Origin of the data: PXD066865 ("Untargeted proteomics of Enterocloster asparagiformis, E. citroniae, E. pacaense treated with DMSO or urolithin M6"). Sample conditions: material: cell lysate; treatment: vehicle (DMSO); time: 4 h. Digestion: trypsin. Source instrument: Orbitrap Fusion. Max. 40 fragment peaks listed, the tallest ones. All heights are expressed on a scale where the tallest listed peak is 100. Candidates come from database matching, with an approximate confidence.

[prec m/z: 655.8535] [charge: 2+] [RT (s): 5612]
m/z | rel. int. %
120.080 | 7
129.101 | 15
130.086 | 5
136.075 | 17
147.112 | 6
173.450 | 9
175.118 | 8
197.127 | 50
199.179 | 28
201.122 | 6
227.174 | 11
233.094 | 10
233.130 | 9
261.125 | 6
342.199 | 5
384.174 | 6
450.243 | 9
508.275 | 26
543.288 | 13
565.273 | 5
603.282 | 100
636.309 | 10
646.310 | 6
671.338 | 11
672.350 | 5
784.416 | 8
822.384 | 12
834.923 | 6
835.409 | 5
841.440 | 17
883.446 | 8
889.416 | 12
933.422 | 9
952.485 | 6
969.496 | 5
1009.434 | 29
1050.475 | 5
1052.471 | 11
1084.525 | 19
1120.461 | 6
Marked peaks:
mz,ion
147.112,y1
508.275,y4
671.338,y5
784.416,y6
841.440,y7
969.496,y8
1084.525,y9
227.174,b2
342.199,b3
129.101,y1-H2O
130.086,y1-NH3
952.485,y8-NH3
883.446,b8-NH3
199.179,a2
136.075,imm Y
Peptide: LLDQGLYPYTK
Confidence: 99%
Other contenders: none close
Mass error: +0.5 ppm
Share of listed intensity explained: 35%
Protein match: Anaerobic ribonucleoside-triphosphate reductase (nrdD, C0CXR4)
Residues: 182-192
Organism: [Clostridium] asparagiforme
Precursor neutral mass: 1309.692 Da
Looks chimeric with: M[Oxidation]LYGWVDAGER (2+, m/z 656.80): y1 175.118, b2 261.125, y6 646.310, y8 889.416, b9 1009.434, y9 1052.471